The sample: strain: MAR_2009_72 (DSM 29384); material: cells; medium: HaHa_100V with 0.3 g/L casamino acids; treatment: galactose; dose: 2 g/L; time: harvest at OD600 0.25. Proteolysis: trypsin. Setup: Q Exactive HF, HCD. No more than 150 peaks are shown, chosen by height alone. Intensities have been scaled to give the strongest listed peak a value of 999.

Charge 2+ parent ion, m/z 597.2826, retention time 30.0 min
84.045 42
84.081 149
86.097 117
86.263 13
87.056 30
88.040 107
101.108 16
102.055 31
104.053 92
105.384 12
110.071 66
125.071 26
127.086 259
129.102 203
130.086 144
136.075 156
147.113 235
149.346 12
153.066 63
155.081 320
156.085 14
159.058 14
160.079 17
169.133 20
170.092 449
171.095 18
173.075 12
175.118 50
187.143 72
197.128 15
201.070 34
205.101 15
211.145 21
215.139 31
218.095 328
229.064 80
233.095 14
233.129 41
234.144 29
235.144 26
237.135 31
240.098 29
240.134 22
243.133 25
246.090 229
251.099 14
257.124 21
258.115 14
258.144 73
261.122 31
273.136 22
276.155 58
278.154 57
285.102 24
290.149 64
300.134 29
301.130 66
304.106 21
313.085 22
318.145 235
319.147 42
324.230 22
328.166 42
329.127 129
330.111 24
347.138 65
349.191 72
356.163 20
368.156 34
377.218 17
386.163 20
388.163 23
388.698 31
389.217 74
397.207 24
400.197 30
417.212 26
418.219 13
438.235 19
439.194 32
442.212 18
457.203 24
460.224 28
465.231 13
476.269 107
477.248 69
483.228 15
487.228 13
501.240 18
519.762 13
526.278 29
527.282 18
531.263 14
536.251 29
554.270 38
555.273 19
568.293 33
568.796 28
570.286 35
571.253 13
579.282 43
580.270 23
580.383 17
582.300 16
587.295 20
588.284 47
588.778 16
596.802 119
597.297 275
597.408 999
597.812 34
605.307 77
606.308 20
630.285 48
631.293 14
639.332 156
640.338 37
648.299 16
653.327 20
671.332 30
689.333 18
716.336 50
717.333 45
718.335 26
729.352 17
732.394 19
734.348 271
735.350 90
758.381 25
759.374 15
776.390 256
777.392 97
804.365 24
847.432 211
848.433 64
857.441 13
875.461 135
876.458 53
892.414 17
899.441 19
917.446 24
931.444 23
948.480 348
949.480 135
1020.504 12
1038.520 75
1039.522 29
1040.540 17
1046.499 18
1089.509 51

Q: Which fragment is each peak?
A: 147.113 = y1, 278.154 = y2, 349.191 = y3, 477.248 = y4, 605.307 = y5, 734.348 = y6, 847.432 = y7, 948.480 = y8, 246.090 = b2, 347.138 = b3, 460.224 = b4, 129.102 = y1-H2O, 130.086 = y1-NH3, 716.336 = y6-H2O, 531.263 = y9-H2O(2+), 229.064 = b2-NH3, 329.127 = b3-H2O, 330.111 = b3-NH3, 442.212 = b4-H2O, 571.253 = b5-H2O, 87.056 = a1, 218.095 = a2, 588.284 = prec-H2O(2+), 588.778 = prec-NH3(2+), 457.203 = int EQQA, 84.045 = imm. E-H2O, 84.081 = imm. K-NH3, 86.097 = imm. L/I, 101.108 = imm. K, 102.055 = imm. E, 104.053 = imm. M, 606.308 = y5+i, 735.350 = y6+i, 848.433 = y7+i, 949.480 = y8+i

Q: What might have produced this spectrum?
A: NMTIEQQAMK
Confidence in the match: 90%
Next best: nothing close
Another precursor seems to contribute: GPYVHYSLEK, charge 2, m/z 596.80; its peaks: 155.081 = b2, 276.155 = y2, 318.145 = b3, 417.212 = b4, 476.269 = y4, 554.270 = b5, 639.332 = y5, 717.333 = b6, 776.390 = y6, 804.365 = b7, 875.461 = y7, 917.446 = b8, 1038.520 = y8, 1046.499 = b9